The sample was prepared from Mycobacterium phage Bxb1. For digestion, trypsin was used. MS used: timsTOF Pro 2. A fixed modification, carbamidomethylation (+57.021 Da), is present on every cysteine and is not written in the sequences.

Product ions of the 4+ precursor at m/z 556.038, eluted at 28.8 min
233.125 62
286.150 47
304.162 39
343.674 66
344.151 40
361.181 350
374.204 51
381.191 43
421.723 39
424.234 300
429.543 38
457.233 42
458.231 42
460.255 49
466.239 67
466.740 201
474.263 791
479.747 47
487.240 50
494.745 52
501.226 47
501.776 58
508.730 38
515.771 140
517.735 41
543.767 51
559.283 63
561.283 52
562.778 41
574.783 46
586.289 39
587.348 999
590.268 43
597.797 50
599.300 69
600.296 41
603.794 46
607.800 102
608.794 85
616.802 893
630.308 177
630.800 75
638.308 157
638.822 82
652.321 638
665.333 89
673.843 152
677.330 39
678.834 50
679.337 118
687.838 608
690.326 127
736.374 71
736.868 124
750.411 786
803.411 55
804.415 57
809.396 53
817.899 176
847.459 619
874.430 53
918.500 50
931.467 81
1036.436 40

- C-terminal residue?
  Arginine (R).

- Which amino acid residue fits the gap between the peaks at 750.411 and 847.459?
  The observed gap, 97.048, agrees with the residue mass of proline (P), 97.053.

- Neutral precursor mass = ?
  2220.123 Da, calculated as (m/z − 1.00728) × 4.

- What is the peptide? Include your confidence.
  AKHSHEIQVSDAAPYIIGER - very high, 99%

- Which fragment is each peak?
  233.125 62 unassigned
286.150 47 y2-H2O+
304.162 39 y2+
343.674 66 unassigned
344.151 40 y3-NH3+
361.181 350 y3+
374.204 51 PYI internal
381.191 43 unassigned
421.723 39 unassigned
424.234 300 b4+
429.543 38 unassigned
457.233 42 y4-NH3+
458.231 42 unassigned
460.255 49 unassigned
466.239 67 b8++
466.740 201 unassigned
474.263 791 y4+
479.747 47 unassigned
487.240 50 unassigned
494.745 52 unassigned
501.226 47 unassigned
501.776 58 unassigned
508.730 38 unassigned
515.771 140 b9++
517.735 41 unassigned
543.767 51 unassigned
559.283 63 b10++
561.283 52 b5+
562.778 41 unassigned
574.783 46 unassigned
586.289 39 unassigned
587.348 999 y5+
590.268 43 unassigned
597.797 50 unassigned
599.300 69 unassigned
600.296 41 unassigned
603.794 46 unassigned
607.800 102 b11-H2O++
608.794 85 unassigned
616.802 893 b11++
630.308 177 unassigned
630.800 75 unassigned
638.308 157 unassigned
638.822 82 unassigned
652.321 638 b12++
665.333 89 unassigned
673.843 152 unassigned
677.330 39 unassigned
678.834 50 b13-H2O++
679.337 118 b13-NH3++
687.838 608 b13++
690.326 127 b6+
736.374 71 b14++
736.868 124 unassigned
750.411 786 y6+
803.411 55 b7+
804.415 57 b7+ isotope
809.396 53 b15-NH3++
817.899 176 b15++
847.459 619 y7+
874.430 53 b16++
918.500 50 y8+
931.467 81 b8+
1036.436 40 unassigned

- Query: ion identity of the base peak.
  The peak at m/z 587.348 is y5+: the last 5 residues (IIGER), charge 1+.

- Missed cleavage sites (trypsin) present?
  1, after K2.

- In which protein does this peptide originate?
  Minor tail protein (25, Q9B096), residues 504 to 523.